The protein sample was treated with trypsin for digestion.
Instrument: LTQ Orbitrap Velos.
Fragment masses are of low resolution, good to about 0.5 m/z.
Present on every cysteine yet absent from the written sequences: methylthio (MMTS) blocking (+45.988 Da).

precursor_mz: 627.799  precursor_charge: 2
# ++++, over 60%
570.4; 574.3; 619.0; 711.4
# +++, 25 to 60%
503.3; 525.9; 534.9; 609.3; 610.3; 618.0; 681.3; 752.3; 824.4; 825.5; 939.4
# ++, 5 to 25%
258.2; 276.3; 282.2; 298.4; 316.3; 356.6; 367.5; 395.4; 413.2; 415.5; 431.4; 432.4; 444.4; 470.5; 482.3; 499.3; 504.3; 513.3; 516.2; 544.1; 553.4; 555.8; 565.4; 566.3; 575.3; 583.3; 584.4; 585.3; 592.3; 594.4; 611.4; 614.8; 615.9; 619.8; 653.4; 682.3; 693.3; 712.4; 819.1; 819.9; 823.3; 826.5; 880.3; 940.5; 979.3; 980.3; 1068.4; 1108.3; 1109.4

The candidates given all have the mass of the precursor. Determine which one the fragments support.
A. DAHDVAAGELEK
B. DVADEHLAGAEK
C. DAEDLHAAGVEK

C, peptide DAEDLHAAGVEK. Looking at matched b and y ions, we get 8 for A, 4 for B and 22 for C.

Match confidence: 0.99
Fragment assignments:
| m/z | ion |
|---|---|
| 276.3 | y2 |
| 503.3 | y5 |
| 574.3 | y6 |
| 711.4 | y7 |
| 824.4 | y8 |
| 939.4 | y9 |
| 470.5 | y9^2 |
| 1068.4 | y10 |
| 534.9 | y10^2 |
| 570.4 | y11^2 |
| 544.1 | b5 |
| 681.3 | b6 |
| 752.3 | b7 |
| 823.3 | b8 |
| 880.3 | b9 |
| 979.3 | b10 |
| 693.3 | y7-H2O |
| 525.9 | y10-H2O^2 |
| 516.2 | a5 |
| 413.2 | b4-H2O or y8^2 |
| 619.0 | precursor-H2O^2 |
| 504.3 | y5 M+1 |
| 575.3 | y6 M+1 |
| 682.3 | b6 M+1 |
| 712.4 | y7 M+1 |
| 825.5 | y8 M+1 |
| 940.5 | y9 M+1 |
| 980.3 | b10 M+1 |